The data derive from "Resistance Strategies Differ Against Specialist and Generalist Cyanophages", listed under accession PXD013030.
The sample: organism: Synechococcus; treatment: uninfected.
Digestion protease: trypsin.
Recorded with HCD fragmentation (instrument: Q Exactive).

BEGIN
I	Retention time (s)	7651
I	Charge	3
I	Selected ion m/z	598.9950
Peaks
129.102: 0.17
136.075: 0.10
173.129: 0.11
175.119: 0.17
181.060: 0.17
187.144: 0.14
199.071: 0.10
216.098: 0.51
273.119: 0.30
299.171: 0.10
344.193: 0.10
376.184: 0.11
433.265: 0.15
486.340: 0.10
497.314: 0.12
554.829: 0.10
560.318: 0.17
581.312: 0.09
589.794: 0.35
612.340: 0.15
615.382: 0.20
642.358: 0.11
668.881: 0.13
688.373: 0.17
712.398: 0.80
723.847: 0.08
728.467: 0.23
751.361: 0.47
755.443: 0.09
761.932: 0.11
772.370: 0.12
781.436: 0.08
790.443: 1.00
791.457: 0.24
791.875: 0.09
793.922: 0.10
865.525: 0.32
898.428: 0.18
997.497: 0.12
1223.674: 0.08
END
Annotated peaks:
175.119,y1
486.340,y4
615.382,y5
728.467,y6
865.525,y7
433.265,y7²⁺
497.314,y8²⁺
554.829,y9²⁺
1223.674,y10
612.340,y10²⁺
668.881,y11²⁺
712.398,y12²⁺
761.932,y13²⁺
790.443,y14²⁺
216.098,b2
273.119,b3
781.436,y14-H2O²⁺
199.071,b2-NH3
Putative peptide: SQGVSIDDKHIEVIVR (high)
Calculated mass: 1793.9636 Da; Precursor mass error: -0.2 ppm; Matched intensity: 58%; Backbone bonds with an ion: 12 of 15